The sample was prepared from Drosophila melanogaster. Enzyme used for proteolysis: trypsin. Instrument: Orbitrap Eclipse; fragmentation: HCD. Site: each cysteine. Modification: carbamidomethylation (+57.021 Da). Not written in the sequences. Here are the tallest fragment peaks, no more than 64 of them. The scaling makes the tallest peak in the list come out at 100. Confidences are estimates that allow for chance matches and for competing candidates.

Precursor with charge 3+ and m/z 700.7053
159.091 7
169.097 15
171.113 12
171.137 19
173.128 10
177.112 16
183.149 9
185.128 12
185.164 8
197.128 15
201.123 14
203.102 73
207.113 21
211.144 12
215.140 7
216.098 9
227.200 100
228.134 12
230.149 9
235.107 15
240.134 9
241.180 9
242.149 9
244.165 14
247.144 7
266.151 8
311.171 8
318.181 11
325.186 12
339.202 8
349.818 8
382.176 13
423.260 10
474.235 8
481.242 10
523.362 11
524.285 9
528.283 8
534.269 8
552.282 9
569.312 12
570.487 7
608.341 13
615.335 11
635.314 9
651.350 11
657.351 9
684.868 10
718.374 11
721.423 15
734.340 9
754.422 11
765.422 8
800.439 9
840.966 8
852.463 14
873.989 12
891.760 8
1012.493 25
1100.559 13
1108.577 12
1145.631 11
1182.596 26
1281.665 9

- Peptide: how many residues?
  Number of residues: 19.

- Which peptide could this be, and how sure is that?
  SFFVAVPAVGLCMLNAYLK
How sure: 0.99

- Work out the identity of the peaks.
  m/z 1182.596: y_10
m/z 1012.493: y_8
m/z 207.113: a_2
m/z 235.107: b_2
m/z 721.423: y_6
m/z 852.463: y_7
m/z 608.341: y_5
m/z 382.176: b_3
m/z 325.186: PAVG internal
m/z 228.134: AVG internal
m/z 318.181: FVA internal
m/z 651.350: b_6
m/z 423.260: y_3
m/z 481.242: b_4
m/z 1281.665: y_11
m/z 552.282: b_5
m/z 524.285: a_5
m/z 339.202: AVPA internal
m/z 534.269: b_5-H2O